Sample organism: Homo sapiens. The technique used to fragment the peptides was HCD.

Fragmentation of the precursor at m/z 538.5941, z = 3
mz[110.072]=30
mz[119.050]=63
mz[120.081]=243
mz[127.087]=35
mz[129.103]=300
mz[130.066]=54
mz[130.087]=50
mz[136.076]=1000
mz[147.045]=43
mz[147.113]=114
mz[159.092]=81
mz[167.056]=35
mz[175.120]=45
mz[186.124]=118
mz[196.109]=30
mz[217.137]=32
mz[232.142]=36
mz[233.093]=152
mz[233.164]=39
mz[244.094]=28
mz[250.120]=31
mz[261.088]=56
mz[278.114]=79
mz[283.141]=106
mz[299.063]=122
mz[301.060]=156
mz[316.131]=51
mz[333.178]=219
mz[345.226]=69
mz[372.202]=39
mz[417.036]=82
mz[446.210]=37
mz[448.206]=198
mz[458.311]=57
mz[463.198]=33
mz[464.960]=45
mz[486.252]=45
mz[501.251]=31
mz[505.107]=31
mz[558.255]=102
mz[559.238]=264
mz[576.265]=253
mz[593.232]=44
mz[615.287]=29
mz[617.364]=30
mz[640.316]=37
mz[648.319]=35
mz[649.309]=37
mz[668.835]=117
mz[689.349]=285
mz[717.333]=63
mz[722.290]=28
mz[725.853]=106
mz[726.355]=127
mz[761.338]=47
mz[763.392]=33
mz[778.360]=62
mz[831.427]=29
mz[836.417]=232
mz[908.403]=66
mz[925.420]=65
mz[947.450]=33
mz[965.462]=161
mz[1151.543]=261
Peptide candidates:
* YNGKWEFLQDGEK (prob. 99%)
Molecular formula: C74H104N18O23
Intensity explained: 74%
Backbone bonds with an ion: 11 of 12
From protein: ADP-ribosylhydrolase ARH1 (ADPRH, P54922)
Organism: Homo sapiens
Order not fixed by the main ion series: G11-E12
Annotation:
mz[110.072]=30 [none]
mz[119.050]=63 [none]
mz[120.081]=243 [imm(F)]
mz[127.087]=35 [none]
mz[129.103]=300 [y1-H2O+]
mz[130.066]=54 [none]
mz[130.087]=50 [y1-NH3+]
mz[136.076]=1000 [imm(Y)]
mz[147.045]=43 [none]
mz[147.113]=114 [y1+]
mz[159.092]=81 [imm(W)]
mz[167.056]=35 [none]
mz[175.120]=45 [none]
mz[186.124]=118 [int(GK)]
mz[196.109]=30 [none]
mz[217.137]=32 [none]
mz[232.142]=36 [none]
mz[233.093]=152 [none]
mz[233.164]=39 [none]
mz[244.094]=28 [int(QD)]
mz[250.120]=31 [a2+]
mz[261.088]=56 [b2-NH3+]
mz[278.114]=79 [b2+]
mz[283.141]=106 [none]
mz[299.063]=122 [none]
mz[301.060]=156 [none]
mz[316.131]=51 [int(WE)]
mz[333.178]=219 [y3+]
mz[345.226]=69 [none]
mz[372.202]=39 [int(GKW)]
mz[417.036]=82 [none]
mz[446.210]=37 [b4-NH3+]
mz[448.206]=198 [y4+]
mz[458.311]=57 [none]
mz[463.198]=33 [int(WEF)]
mz[464.960]=45 [none]
mz[486.252]=45 [none]
mz[501.251]=31 [none]
mz[505.107]=31 [none]
mz[558.255]=102 [y5-H2O+]
mz[559.238]=264 [y5-NH3+]
mz[576.265]=253 [y5+]
mz[593.232]=44 [none]
mz[615.287]=29 [none]
mz[617.364]=30 [none]
mz[640.316]=37 [y10++]
mz[648.319]=35 [none]
mz[649.309]=37 [b5+]
mz[668.835]=117 [y11++]
mz[689.349]=285 [y6+]
mz[717.333]=63 [none]
mz[722.290]=28 [none]
mz[725.853]=106 [y12++]
mz[726.355]=127 [y12++ isotope]
mz[761.338]=47 [none]
mz[763.392]=33 [none]
mz[778.360]=62 [b6+]
mz[831.427]=29 [none]
mz[836.417]=232 [y7+]
mz[908.403]=66 [b7-NH3+]
mz[925.420]=65 [b7+]
mz[947.450]=33 [y8-H2O+]
mz[965.462]=161 [y8+]
mz[1151.543]=261 [y9+]